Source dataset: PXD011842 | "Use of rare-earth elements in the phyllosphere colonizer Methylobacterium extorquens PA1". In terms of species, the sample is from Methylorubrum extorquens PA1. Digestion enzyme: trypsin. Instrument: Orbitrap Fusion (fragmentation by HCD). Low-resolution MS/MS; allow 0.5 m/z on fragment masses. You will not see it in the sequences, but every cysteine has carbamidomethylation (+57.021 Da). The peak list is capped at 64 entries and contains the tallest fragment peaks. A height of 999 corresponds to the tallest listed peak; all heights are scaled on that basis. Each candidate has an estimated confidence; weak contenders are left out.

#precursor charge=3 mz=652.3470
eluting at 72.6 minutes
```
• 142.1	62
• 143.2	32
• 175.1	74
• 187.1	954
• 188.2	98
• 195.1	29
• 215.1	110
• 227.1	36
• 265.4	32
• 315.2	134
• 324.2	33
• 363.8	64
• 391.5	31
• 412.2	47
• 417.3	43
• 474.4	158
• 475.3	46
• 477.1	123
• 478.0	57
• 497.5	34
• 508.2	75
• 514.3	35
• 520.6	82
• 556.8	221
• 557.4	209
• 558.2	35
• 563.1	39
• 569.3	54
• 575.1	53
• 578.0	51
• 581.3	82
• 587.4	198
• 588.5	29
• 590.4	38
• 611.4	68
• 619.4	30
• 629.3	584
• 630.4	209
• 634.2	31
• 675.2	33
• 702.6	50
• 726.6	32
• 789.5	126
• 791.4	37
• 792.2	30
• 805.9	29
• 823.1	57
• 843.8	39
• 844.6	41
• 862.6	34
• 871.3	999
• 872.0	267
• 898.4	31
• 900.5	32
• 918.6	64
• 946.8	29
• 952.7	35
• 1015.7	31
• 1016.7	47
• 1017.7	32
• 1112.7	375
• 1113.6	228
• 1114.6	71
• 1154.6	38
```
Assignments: y1 (175.1); a2 (187.1); b2 (215.1); y3 (417.3); y4 (474.4); y4 iso1 (475.3); y10^2 (556.8); y15^3 (581.3); y5 (587.4); y5 iso1 (588.5); y6 (702.6); y7 (789.5); y15^2 (871.3); y8-18 (900.5); y8 (918.6); y9 (1015.7); y10 (1112.7); y10 iso1 (1113.6)
Rank 1: TIPFRLDPPESDLGLER
Certainty: 99%
Modified residues: none
Formula: C87H139N23O28
Monoisotopic mass: 1954.0160 Da
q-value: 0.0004
Protein match: Glutamine-dependent NAD(+) synthetase (nadE, A0AAX3WF61)
Organism: Methylorubrum extorquens